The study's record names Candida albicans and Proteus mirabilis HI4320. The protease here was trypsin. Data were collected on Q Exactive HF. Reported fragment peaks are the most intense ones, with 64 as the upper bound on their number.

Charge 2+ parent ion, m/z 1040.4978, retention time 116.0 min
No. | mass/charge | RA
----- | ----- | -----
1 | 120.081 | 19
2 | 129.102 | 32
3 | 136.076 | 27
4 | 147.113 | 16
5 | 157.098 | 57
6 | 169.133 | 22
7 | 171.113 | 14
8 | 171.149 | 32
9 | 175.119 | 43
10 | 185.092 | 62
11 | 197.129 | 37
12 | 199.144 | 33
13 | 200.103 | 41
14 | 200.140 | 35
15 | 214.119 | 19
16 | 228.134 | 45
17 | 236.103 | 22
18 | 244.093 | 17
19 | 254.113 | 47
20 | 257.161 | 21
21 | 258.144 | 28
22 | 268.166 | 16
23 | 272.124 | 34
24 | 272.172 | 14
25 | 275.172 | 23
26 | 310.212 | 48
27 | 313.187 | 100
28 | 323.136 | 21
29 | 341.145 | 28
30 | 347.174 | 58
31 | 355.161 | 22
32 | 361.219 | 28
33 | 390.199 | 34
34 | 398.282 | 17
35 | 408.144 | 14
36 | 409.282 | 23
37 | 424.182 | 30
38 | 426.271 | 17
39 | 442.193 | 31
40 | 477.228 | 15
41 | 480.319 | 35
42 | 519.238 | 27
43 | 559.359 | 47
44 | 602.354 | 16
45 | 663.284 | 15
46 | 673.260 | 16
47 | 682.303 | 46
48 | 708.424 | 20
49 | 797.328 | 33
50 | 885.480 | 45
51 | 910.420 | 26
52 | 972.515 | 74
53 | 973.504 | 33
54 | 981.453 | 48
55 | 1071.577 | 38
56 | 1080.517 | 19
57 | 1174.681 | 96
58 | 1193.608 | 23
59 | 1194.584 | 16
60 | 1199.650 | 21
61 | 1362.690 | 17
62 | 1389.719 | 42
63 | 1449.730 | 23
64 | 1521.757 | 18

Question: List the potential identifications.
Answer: SPSSTC(cam)APVIVALDYEDQK (99%)

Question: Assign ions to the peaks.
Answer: 147.113 is y1 +K, 275.172 is y2 +Q, 390.199 is y3 +D, 519.238 is y4 +E, 682.303 is y5 +Y, 797.328 is y6 +D, 910.420 is y7 +L, 981.453 is y8 +A, 1080.517 is y9 +V, 1193.608 is y10 +I, 1389.719 is y12 +PV, 185.092 is b2 +SP, 272.124 is b3 +S, 129.102 is y1-H2O, 257.161 is y2-H2O, 258.144 is y2-NH3, 254.113 is b3-H2O, 341.145 is b4-H2O, 442.193 is b5-H2O, 673.260 is b7-H2O, 157.098 is a2, 268.166 is internal APV, 310.212 is internal PVI, 408.144 is internal DYE, 409.282 is internal PVIV, 480.319 is internal PVIVA, 136.076 is imm Y